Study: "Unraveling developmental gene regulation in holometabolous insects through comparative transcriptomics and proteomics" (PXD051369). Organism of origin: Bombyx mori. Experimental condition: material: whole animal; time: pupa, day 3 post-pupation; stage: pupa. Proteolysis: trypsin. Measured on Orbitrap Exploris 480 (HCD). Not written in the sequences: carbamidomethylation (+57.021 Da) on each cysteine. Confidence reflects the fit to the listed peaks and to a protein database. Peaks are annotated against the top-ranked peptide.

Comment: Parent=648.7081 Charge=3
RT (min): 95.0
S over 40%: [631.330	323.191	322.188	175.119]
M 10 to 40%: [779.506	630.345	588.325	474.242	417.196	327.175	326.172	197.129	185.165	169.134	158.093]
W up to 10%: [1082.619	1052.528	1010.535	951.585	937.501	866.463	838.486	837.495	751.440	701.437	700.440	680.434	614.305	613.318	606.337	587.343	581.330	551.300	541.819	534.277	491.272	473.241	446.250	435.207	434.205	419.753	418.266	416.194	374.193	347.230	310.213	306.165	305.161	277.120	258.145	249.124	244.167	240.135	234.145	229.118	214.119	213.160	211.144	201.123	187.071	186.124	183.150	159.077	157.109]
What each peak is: 234.15 (y2 +SK) | 347.23 (y3 +I) | 418.27 (y4 +A) | 581.33 (y5 +Y) | 751.44 (y7 +GL) | 866.46 (y8 +D) | 937.50 (y9 +A) | 1052.53 (y10 +D) | 213.16 (b2 +VL) | 680.43 (b6) | 779.51 (b7 +V) | 201.12 (y4-NH3++) | 185.17 (a2)
Proposed peptide: VLEKPIVIDADGLYAISK (probable, 90%)
Modified residues: none
Chemical formula: C90H150N20O27
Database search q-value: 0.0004
Residues the ladder does not order: V1-L2, E3-I6, G12-L13, S17-K18